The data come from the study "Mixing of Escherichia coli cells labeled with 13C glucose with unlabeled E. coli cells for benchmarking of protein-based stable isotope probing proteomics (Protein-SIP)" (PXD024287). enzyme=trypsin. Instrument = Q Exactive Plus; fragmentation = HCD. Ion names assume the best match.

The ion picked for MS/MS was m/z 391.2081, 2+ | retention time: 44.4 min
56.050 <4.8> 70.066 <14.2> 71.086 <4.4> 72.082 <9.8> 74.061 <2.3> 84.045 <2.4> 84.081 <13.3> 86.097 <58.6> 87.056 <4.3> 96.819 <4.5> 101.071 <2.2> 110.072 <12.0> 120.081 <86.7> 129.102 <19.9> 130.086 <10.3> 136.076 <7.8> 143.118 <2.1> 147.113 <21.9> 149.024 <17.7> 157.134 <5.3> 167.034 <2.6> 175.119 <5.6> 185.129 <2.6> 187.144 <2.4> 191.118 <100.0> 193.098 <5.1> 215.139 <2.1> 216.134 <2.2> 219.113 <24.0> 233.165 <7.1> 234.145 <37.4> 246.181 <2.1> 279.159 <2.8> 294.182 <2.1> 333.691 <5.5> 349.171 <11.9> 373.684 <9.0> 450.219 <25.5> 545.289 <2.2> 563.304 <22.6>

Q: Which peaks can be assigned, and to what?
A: 147.113 -> y1; 234.145 -> y2; 349.171 -> y3; 450.219 -> y4; 563.304 -> y5; 219.113 -> b2; 129.102 -> y1-18; 130.086 -> y1-17; 216.134 -> y2-18; 545.289 -> y5-18; 191.118 -> a2; 187.144 -> internal-IT-28; 215.139 -> internal-IT; 74.061 -> T immonium; 84.081 -> K-17 immonium; 86.097 -> L/I immonium; 120.081 -> F immonium

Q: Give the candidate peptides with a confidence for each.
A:
- AFITDSK - 0.99

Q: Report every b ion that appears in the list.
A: b2.